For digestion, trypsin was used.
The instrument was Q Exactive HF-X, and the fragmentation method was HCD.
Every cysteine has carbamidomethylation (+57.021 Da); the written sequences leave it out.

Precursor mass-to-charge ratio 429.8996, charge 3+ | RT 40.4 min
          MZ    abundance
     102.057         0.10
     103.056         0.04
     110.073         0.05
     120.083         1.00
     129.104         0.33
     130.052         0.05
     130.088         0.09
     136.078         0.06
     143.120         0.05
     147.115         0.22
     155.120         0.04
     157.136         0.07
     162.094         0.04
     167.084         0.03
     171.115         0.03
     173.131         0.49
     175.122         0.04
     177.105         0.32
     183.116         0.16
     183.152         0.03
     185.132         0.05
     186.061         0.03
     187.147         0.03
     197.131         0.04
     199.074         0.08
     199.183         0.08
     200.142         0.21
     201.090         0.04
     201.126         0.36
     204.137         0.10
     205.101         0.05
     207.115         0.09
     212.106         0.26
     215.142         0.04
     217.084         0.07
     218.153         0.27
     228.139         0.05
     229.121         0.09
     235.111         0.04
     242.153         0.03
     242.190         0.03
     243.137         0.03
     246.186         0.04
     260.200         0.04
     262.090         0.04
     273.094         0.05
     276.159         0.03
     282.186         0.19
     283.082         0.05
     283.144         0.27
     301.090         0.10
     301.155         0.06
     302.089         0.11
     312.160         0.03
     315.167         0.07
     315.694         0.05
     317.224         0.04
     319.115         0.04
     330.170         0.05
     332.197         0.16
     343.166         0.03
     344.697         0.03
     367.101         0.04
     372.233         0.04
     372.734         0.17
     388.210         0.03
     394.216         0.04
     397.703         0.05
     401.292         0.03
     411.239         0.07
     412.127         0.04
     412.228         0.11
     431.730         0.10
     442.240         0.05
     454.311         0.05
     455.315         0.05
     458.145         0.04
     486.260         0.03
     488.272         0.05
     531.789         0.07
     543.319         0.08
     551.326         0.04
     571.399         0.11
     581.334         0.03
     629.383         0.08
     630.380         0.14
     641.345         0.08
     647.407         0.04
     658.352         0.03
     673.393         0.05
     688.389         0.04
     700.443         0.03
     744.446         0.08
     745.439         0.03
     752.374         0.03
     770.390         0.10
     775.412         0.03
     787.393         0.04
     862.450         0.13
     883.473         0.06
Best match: GFSLIETQQHK (very strong, 98%)
Modified residues: none; Monoisotopic mass: 1286.6619 Da; Precursor error: +11.7 ppm; Share of listed intensity explained: 29%; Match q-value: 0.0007; Source protein: Exodeoxyribonuclease 7 large subunit (xseA, A0A291KHF5); Precursor neutral mass: 1286.677 Da
Peaks accounted for: 120.08 -> imm(F), 129.10 -> y(1)-H2O+, 177.11 -> a(2)+, 147.12 -> y(1)+, 412.23 -> y(3)+, 102.06 -> imm(E), 770.39 -> y(6)+, 130.09 -> y(1)-NH3+, 641.35 -> y(5)+, 883.47 -> y(7)+, 442.24 -> y(7)++, 205.10 -> b(2)+, 110.07 -> imm(H), 752.37 -> y(6)-H2O+